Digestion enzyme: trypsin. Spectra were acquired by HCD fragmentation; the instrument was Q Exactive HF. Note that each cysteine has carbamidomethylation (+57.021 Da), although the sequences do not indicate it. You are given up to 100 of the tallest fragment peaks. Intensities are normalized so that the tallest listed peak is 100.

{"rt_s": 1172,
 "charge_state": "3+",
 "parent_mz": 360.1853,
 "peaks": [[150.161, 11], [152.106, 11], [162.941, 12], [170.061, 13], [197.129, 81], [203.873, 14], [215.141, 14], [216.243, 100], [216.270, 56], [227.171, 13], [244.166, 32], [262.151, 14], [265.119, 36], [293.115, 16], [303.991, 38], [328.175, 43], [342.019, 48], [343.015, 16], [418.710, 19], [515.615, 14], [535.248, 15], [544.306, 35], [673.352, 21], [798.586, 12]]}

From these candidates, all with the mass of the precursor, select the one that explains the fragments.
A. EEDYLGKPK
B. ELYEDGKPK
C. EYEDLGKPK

Answer: B

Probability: 99%
Annotated peaks:
* 244.166 = y2
* 215.141 = y4++
* 544.306 = y5
* 673.352 = y6
* 418.710 = y7++
* 535.248 = b4
* 328.175 = y6-H2O++